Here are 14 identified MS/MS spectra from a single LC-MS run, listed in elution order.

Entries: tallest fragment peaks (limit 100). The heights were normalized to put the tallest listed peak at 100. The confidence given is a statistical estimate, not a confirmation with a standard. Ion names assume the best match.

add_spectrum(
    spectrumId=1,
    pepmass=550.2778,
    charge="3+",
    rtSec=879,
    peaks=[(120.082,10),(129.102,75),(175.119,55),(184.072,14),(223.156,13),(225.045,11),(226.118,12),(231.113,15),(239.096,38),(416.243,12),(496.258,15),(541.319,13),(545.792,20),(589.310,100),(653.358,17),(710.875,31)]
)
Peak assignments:
mz,ion
175.119,y1
416.243,y8^2
496.258,y9^2
545.792,y10^2
589.310,y11^2
653.358,y12^2
710.875,y13^2
541.319,y5-NH3
Shortlist:
1. NNDKSVC[Carbamidomethyl]TTAAVGRR: almost certain
Intensity explained: 59%
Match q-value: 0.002
Taxon: Dreissena polymorpha
Measured neutral mass: 1647.812 Da

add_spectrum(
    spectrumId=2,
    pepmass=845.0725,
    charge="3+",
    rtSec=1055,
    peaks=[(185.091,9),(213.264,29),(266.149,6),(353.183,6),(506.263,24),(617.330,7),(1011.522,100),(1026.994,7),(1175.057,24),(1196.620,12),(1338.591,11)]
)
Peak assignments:
mz,ion
617.330,y5
1011.522,y9
506.263,y9^2
1196.620,y11
1026.994,y20^2
1175.057,y23^2
185.091,b2
353.183,b4
266.149,internal PPA
Shortlist:
1. SPPAQSGNSETGSHGKPPAEVTNQR: highly likely
Intensity explained: 83%
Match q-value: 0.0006
Taxon: Dreissena polymorpha
Measured neutral mass: 2532.196 Da

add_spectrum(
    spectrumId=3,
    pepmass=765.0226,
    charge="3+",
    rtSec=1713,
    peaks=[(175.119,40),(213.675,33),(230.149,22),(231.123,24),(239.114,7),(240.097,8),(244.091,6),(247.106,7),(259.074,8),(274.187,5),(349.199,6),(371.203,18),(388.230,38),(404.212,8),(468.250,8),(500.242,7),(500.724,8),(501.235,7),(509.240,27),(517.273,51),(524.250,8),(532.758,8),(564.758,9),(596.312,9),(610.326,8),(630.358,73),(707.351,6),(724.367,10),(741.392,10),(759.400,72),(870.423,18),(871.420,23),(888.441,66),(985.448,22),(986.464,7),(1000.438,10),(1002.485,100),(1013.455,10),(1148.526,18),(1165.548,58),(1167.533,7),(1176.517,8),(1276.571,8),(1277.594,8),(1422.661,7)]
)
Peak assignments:
mz,ion
175.119,y1
274.187,y2
388.230,y3
517.273,y4
630.358,y5
759.400,y6
888.441,y7
1002.485,y8
1165.548,y9
1422.661,y11
230.149,b2
596.312,b5
724.367,b6
500.724,b8^2
564.758,b9^2
371.203,y3-NH3
500.242,y4-NH3
741.392,y6-H2O
870.423,y7-H2O
1148.526,y9-NH3
1276.571,y10-NH3
349.199,b3-H2O
707.351,b6-NH3
239.114,internal HT
244.091,internal NE
Shortlist:
1. TKHTQQM[Oxidation]EQYNEELENVR: almost certain
Intensity explained: 73%
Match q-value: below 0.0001
Measured neutral mass: 2292.046 Da

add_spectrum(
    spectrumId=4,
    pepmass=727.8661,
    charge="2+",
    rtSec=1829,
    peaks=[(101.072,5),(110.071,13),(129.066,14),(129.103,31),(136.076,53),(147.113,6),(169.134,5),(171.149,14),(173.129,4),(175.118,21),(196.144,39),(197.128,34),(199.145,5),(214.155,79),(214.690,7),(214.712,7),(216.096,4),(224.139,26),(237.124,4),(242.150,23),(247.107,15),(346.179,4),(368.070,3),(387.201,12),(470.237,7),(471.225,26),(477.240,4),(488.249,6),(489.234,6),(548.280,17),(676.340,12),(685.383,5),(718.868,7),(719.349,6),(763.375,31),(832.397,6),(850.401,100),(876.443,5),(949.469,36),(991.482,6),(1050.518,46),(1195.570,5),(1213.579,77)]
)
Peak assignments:
mz,ion
175.118,y1
477.240,y4
548.280,y5
676.340,y6
763.375,y7
850.401,y8
949.469,y9
1050.518,y10
1213.579,y11
242.150,b2
832.397,y8-H2O
1195.570,y11-H2O
224.139,b2-H2O
387.201,b3-H2O
488.249,b4-H2O
489.234,b4-NH3
101.072,a1
214.155,a2
718.868,precursor-H2O^2
719.349,precursor-NH3^2
216.096,internal SQ
136.076,immonium Y
Shortlist:
1. QIYTVSSQASQSR: almost certain
Intensity explained: 70%
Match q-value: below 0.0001
Taxon: Dreissena polymorpha
Measured neutral mass: 1453.718 Da

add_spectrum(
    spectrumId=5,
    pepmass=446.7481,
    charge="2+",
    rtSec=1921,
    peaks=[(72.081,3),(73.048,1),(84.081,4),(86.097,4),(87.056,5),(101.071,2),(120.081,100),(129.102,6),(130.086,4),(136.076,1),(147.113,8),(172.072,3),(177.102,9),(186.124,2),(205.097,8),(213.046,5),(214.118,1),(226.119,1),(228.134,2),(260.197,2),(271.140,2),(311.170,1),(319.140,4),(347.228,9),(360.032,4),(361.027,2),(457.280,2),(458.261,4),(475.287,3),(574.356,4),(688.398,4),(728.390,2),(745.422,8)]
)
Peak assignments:
mz,ion
147.113,y1
260.197,y2
347.228,y3
475.287,y4
574.356,y5
688.398,y6
745.422,y7
205.097,b2
319.140,b3
129.102,y1-H2O
130.086,y1-NH3
457.280,y4-H2O
458.261,y4-NH3
728.390,y7-NH3
177.102,a2
172.072,internal GN
186.124,internal NV-CO
214.118,internal NV
228.134,internal VQ
271.140,internal GNV
72.081,immonium V
84.081,immonium K-NH3
86.097,immonium L/I
87.056,immonium N
101.071,immonium Q
120.081,immonium F
Shortlist:
1. FGNVQSIK: almost certain
Intensity explained: 93%
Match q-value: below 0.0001
Taxon: Dreissena polymorpha
Measured neutral mass: 891.482 Da

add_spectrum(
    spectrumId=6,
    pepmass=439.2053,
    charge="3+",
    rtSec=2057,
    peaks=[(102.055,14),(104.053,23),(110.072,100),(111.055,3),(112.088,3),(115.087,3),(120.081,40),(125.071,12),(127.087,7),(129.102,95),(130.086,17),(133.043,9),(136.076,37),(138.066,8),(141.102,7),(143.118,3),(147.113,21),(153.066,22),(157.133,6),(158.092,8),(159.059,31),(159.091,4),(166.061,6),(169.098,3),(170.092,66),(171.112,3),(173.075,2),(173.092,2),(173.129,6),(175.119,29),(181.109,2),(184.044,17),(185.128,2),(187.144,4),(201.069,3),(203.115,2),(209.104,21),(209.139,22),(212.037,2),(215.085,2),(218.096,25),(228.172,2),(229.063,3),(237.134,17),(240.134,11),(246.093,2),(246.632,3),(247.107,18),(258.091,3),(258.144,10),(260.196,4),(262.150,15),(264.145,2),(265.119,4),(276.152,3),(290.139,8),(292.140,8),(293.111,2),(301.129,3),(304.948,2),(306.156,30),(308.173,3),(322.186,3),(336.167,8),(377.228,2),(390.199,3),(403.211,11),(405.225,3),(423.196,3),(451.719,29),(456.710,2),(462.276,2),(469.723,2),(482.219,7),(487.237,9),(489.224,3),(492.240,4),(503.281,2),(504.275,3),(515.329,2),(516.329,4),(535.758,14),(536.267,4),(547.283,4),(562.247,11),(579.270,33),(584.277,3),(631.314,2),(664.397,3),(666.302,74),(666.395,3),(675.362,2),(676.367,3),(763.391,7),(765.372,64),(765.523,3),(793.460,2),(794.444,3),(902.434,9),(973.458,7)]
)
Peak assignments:
mz,ion
175.119,y1
322.186,y2
482.219,y3
579.270,y4
290.139,y4^2
666.302,y5
765.372,y6
902.434,y7
451.719,y7^2
973.458,y8
487.237,y8^2
535.758,y9^2
246.093,b2
158.092,y1-NH3
562.247,y4-NH3
229.063,b2-NH3
218.096,a2
141.102,internal PA-CO
169.098,internal PA
181.109,internal AH-CO
209.104,internal AH
209.139,internal HV-CO
237.134,internal HV
258.091,internal PC[Carbamidomethyl]
306.156,internal PAH
308.173,internal AHV
405.225,internal PAHV
104.053,immonium M
110.072,immonium H
112.088,immonium R-NH3
120.081,immonium F
133.043,immonium C(cam)
Shortlist:
1. NMPAHVSPC[Carbamidomethyl]FR: almost certain
Intensity explained: 52%
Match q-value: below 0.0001
Taxon: Dreissena polymorpha
Measured neutral mass: 1314.594 Da

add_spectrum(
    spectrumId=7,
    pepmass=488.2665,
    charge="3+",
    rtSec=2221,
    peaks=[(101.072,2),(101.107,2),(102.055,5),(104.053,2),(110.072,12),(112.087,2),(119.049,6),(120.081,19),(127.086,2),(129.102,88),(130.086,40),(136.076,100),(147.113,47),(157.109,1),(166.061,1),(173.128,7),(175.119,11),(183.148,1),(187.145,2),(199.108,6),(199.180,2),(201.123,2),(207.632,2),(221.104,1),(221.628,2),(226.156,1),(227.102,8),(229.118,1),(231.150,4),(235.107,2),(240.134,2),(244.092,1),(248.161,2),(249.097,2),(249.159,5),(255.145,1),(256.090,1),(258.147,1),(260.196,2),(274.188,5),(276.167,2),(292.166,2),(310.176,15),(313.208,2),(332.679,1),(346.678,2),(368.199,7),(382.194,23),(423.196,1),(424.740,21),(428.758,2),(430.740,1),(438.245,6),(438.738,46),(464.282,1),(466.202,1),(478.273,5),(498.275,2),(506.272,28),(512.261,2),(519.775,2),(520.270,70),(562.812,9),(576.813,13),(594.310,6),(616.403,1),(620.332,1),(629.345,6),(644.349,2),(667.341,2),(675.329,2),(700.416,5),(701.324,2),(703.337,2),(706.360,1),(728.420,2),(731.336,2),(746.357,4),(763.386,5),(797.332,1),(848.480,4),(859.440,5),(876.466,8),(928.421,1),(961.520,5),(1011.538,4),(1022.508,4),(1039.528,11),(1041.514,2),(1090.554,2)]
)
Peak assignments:
mz,ion
147.113,y1
310.176,y2
313.208,b2
157.109,b2^2
221.628,b3^2
346.678,b5^2
763.386,b6
382.194,b6^2
876.466,b7
438.738,b7^2
1039.528,b8
520.270,b8^2
576.813,b9^2
129.102,y1-H2O
130.086,y1-NH3
292.166,y2-H2O
644.349,y10-H2O^2
512.261,b4-NH3
675.329,b5-NH3
746.357,b6-NH3
859.440,b7-NH3
1022.508,b8-NH3
1011.538,a8
235.107,internal YA
101.107,immonium K
102.055,immonium E
112.087,immonium R-NH3
136.076,immonium Y
Shortlist:
1. RRESYAIYIYK with an M+1 precursor: highly likely
2. KFPESEEKDILK: less likely
Intensity explained: 67%
Measured neutral mass: 1461.778 Da (M+1 peak)

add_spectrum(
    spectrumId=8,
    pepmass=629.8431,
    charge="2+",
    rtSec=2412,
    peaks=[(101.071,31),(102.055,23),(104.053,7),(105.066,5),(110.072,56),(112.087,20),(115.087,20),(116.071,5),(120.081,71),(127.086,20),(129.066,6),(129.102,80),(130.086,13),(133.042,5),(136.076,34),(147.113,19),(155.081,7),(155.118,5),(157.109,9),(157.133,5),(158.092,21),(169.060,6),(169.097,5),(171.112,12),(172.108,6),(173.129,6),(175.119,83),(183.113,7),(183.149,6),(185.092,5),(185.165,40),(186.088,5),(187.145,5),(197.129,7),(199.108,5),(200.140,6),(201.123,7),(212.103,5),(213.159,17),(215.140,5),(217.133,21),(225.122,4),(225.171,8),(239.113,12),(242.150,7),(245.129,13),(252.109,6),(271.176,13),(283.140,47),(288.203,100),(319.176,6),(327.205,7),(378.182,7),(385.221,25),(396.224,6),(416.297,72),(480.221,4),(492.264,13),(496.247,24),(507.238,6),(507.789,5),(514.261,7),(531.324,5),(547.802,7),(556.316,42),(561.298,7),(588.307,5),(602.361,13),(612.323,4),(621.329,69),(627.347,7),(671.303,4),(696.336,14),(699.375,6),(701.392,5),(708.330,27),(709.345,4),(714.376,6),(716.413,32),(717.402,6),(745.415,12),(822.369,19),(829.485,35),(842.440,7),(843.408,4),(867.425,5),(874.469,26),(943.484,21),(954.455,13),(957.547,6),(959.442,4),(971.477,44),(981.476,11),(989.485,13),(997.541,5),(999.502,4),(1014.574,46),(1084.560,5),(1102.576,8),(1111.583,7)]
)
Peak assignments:
mz,ion
175.119,y1
288.203,y2
745.415,y6
874.469,y7
989.485,y8
1102.576,y9
385.221,b3
514.261,b4
627.347,b5
714.376,b6
842.440,b7
971.477,b8
1084.560,b9
157.109,y1-H2O
158.092,y1-NH3
271.176,y2-NH3
496.247,b4-H2O
954.455,b8-NH3
943.484,a8
621.329,precursor-NH3^2
101.071,immonium Q
102.055,immonium E
112.087,immonium R-NH3
Shortlist:
1. RIDELSQELR: almost certain
Intensity explained: 35%
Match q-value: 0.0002
Taxon: Dreissena polymorpha
Measured neutral mass: 1257.672 Da
Probably mixed in: FPGQLNADLRK [z=2] - y1 147.113, b2 245.129, y3 416.297, y4 531.324, y5 602.361, y7 829.485, y8 957.547, y9 1014.574

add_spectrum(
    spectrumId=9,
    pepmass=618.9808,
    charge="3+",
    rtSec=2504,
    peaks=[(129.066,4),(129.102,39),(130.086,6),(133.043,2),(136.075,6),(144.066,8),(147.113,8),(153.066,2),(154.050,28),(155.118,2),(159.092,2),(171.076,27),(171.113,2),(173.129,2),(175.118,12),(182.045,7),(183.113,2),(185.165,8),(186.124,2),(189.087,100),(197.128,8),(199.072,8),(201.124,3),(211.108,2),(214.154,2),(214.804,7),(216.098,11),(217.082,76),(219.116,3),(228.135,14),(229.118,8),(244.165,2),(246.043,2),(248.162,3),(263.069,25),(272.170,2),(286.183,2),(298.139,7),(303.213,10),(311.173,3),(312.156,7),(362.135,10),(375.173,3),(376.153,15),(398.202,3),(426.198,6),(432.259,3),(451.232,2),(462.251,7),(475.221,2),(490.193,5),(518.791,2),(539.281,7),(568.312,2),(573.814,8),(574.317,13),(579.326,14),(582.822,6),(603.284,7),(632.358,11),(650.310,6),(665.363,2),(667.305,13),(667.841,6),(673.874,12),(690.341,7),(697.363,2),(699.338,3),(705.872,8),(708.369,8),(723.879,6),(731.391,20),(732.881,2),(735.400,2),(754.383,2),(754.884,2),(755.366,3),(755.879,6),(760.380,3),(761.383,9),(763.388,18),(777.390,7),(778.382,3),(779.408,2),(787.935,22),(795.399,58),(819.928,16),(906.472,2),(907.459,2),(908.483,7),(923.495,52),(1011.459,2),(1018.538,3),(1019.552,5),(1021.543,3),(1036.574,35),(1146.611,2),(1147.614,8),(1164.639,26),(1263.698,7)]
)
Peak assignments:
mz,ion
147.113,y1
303.213,y2
432.259,y3
579.326,y4
708.369,y5
795.399,y6
398.202,y6^2
923.495,y7
462.251,y7^2
1036.574,y8
518.791,y8^2
1164.639,y9
582.822,y9^2
1263.698,y10
632.358,y10^2
705.872,y11^2
763.388,y12^2
819.928,y13^2
217.082,b2
129.102,y1-H2O
130.086,y1-NH3
286.183,y2-NH3
777.390,y6-H2O
778.382,y6-NH3
906.472,y7-NH3
1019.552,y8-NH3
1146.611,y9-H2O
1147.614,y9-NH3
573.814,y9-H2O^2
574.317,y9-NH3^2
673.874,y11-CH4SO^2
697.363,y11-NH3^2
731.391,y12-CH4SO^2
754.383,y12-H2O^2
754.884,y12-NH3^2
787.935,y13-CH4SO^2
199.072,b2-H2O
312.156,b3-H2O
189.087,a2
201.124,internal ID-CO
228.135,internal VQ
229.118,internal ID
263.069,internal DM[Oxidation]
362.135,internal DM[Oxidation]V
375.173,internal M[Oxidation]VQ
376.153,internal IDM[Oxidation]
475.221,internal IDM[Oxidation]V
490.193,internal DM[Oxidation]VQ
Shortlist:
1. SEIDM[Oxidation]VQIKSEFERK: almost certain
Intensity explained: 72%
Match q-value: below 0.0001
Taxon: Dreissena polymorpha
Measured neutral mass: 1853.921 Da

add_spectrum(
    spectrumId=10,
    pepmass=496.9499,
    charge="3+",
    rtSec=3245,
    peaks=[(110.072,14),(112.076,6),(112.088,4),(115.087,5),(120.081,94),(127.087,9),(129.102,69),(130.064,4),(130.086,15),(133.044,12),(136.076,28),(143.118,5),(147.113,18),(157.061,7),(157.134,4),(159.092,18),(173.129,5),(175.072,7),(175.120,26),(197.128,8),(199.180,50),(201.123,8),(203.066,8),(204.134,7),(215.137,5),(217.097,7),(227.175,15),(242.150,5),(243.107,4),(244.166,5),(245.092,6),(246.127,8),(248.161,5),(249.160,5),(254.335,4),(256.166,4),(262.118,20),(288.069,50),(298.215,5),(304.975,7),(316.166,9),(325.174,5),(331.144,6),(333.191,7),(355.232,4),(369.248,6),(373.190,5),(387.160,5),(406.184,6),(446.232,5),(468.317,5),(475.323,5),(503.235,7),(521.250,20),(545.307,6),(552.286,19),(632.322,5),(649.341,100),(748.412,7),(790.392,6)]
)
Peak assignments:
mz,ion
147.113,y1
552.286,y5
649.341,y6
325.174,y6^2
748.412,y7
227.175,b2
298.215,b3
369.248,b4
468.317,b5
129.102,y1-H2O
130.086,y1-NH3
632.322,y6-NH3
199.180,a2
242.150,internal AAV
256.166,internal LAA
331.144,internal AVC[Carbamidomethyl]
355.232,internal LAAV
373.190,internal VC[Carbamidomethyl]L
406.184,internal PNGH
503.235,internal PPNGH
110.072,immonium H
133.044,immonium C(cam)
Shortlist:
1. LLAAVC[Carbamidomethyl]LVPPNGHK: almost certain
Intensity explained: 47%
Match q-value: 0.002
Taxon: Dreissena polymorpha
Measured neutral mass: 1487.828 Da

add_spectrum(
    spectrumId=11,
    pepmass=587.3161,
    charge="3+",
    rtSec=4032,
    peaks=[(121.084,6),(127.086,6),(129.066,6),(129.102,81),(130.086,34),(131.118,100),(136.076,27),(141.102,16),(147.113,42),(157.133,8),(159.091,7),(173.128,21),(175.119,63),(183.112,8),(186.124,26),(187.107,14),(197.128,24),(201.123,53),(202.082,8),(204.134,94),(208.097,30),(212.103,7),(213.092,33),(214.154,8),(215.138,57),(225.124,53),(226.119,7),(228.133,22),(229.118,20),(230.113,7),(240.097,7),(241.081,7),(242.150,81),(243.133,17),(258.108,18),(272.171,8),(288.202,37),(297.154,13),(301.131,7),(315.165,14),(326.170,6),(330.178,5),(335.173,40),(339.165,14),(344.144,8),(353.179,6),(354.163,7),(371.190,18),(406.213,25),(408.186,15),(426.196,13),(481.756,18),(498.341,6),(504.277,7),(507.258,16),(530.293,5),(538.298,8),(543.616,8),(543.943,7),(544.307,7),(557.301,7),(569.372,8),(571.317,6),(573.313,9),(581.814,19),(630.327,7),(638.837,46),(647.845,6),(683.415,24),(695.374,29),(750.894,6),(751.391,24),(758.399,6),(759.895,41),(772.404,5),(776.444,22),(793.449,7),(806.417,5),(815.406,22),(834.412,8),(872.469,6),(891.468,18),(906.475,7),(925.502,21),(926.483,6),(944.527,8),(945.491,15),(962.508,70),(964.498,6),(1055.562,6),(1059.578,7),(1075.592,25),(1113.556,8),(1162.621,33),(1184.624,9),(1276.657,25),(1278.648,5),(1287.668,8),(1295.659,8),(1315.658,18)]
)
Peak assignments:
mz,ion
147.113,y1
204.134,y2
335.173,y3
406.213,y4
507.258,y5
776.444,y7
891.468,y8
962.508,y9
481.756,y9^2
1075.592,y10
538.298,y10^2
1162.621,y11
581.814,y11^2
1276.657,y12
638.837,y12^2
695.374,y13^2
759.895,y14^2
242.150,b2
371.190,b3
129.102,y1-H2O
130.086,y1-NH3
186.124,y2-H2O
187.107,y2-NH3
945.491,y9-NH3
630.327,y12-NH3^2
750.894,y14-H2O^2
751.391,y14-NH3^2
815.406,y15-NH3^2
225.124,b2-NH3
353.179,b3-H2O
354.163,b3-NH3
214.154,a2
173.128,internal SI-CO
183.112,internal SI-H2O
197.128,internal LT-H2O
201.123,internal SI
202.082,internal NS
215.138,internal LT
228.133,internal LN
230.113,internal QE-CO
240.097,internal QE-H2O
243.133,internal EL
258.108,internal QE
297.154,internal LNS-H2O
315.165,internal LNS
Shortlist:
1. LQELNSIADRLTAMGK: almost certain
Intensity explained: 64%
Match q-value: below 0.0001
Measured neutral mass: 1758.926 Da

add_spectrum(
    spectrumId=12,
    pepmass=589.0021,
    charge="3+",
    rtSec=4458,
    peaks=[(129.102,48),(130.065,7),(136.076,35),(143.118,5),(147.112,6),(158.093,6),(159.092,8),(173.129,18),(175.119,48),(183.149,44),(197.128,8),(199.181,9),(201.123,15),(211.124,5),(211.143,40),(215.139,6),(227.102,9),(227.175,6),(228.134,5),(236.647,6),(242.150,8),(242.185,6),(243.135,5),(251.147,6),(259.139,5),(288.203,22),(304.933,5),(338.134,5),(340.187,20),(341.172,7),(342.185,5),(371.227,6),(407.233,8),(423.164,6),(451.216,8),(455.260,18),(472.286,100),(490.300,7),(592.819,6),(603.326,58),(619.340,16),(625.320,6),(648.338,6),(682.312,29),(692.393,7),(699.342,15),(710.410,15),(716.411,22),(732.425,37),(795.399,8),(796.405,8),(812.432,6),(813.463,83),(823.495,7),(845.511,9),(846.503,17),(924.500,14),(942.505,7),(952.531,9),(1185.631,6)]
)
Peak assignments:
mz,ion
175.119,y1
288.203,y2
472.286,y4
236.647,y4^2
603.326,y5
716.411,y6
813.463,y7
407.233,y7^2
942.505,y8
242.185,b2
371.227,b3
710.410,b6
823.495,b7
952.531,b8
158.093,y1-NH3
455.260,y4-NH3
228.134,y4-NH3^2
924.500,y8-H2O
692.393,b6-H2O
173.129,internal SI-CO
183.149,internal PL-CO
199.181,internal LL-CO
201.123,internal SI
211.143,internal PL
215.139,internal EL-CO
227.102,internal EP
227.175,internal LL
243.135,internal EL
340.187,internal PEL
342.185,internal PLM
Shortlist:
1. LKEPELLEPLMPSIR: almost certain
Intensity explained: 64%
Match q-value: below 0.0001
Taxon: Dreissena polymorpha
Measured neutral mass: 1763.984 Da

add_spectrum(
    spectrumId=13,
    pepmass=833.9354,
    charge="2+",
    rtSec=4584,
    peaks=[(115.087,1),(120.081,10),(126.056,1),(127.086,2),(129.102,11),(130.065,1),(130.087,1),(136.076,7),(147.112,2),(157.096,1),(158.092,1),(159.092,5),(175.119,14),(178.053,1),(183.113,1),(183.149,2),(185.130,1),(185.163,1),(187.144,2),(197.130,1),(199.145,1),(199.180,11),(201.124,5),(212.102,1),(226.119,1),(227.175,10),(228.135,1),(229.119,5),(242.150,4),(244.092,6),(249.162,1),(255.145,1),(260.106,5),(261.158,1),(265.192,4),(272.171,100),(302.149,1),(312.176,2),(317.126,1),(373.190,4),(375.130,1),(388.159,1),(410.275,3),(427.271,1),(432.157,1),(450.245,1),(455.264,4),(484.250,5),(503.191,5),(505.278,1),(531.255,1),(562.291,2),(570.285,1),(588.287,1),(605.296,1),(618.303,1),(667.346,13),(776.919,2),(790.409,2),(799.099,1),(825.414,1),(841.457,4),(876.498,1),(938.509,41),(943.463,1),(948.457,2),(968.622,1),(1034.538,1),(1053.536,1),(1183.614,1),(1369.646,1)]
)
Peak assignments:
mz,ion
175.119,y1
272.171,y2
484.250,y4
841.457,y7
938.509,y8
1053.536,y9
1369.646,y12
227.175,b2
1183.614,b11
158.092,y1-NH3
255.145,y2-NH3
199.180,a2
825.414,precursor-NH3^2
185.130,internal LA
242.150,internal LAG
244.092,internal QD
260.106,internal MQ
261.158,internal FI
317.126,internal GMQ
373.190,internal LAGM
432.157,internal GMQD
455.264,internal PPFI
667.346,internal PPFIPD
120.081,immonium F
Shortlist:
1. LLAGMQDPPFIPDPR: almost certain
Intensity explained: 72%
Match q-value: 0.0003
Taxon: Dreissena polymorpha
Measured neutral mass: 1665.856 Da

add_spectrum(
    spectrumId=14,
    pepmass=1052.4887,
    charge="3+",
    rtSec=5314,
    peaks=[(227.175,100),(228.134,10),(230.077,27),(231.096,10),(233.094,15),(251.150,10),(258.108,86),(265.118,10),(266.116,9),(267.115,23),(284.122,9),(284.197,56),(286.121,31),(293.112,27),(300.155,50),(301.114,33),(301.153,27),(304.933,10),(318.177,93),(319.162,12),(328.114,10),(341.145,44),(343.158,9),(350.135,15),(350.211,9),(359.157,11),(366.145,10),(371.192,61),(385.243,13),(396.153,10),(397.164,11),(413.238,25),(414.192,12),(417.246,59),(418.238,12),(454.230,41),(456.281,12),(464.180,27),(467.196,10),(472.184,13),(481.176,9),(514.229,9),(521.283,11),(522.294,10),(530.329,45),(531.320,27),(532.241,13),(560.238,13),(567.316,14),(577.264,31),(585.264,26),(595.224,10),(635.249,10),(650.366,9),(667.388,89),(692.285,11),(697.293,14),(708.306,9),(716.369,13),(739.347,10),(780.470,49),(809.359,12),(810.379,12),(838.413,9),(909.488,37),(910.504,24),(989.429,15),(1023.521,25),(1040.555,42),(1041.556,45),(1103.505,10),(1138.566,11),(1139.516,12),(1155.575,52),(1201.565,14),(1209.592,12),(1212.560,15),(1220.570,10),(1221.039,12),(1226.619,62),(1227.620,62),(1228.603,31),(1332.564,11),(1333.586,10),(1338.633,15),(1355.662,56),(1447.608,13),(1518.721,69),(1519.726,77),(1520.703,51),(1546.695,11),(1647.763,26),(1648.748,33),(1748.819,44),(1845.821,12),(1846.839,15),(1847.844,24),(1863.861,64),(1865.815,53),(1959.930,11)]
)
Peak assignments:
mz,ion
318.177,y3
417.246,y4
530.329,y5
667.388,y6
780.470,y7
1040.555,y9
1155.575,y10
1226.619,y11
1355.662,y12
1518.721,y13
1647.763,y14
1748.819,y15
1863.861,y16
1103.505,y19^2
227.175,b2
284.197,b3
413.238,b4
716.369,b7
301.153,y3-NH3
650.366,y6-NH3
1023.521,y9-NH3
1138.566,y10-NH3
1209.592,y11-NH3
1338.633,y12-NH3
1845.821,y16-H2O
567.316,b6-H2O
385.243,a4
228.134,internal NI
230.077,internal DN
231.096,internal TE
233.094,internal TM
251.150,internal LH
258.108,internal GEA
265.118,internal EY-CO
293.112,internal EY
300.155,internal LGE
301.114,internal ADN
350.135,internal YAD
359.157,internal GEAT
371.192,internal LGEA
464.180,internal YADN
467.196,internal ATMY
481.176,internal MYAD
1041.556,y9 13C
1227.620,y11 13C
1519.726,y13 13C
1846.839,y16-H2O 13C
1847.844,y16-H2O 13C2
Shortlist:
1. ILGEATMYADNIDTEYEADMELHLVNGK: almost certain
Intensity explained: 66%
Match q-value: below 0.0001
Measured neutral mass: 3154.444 Da

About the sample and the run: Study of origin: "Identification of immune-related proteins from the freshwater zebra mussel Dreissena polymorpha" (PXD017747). Biological source: Dreissena polymorpha. Protein cleavage by trypsin. Instrument: Q Exactive HF.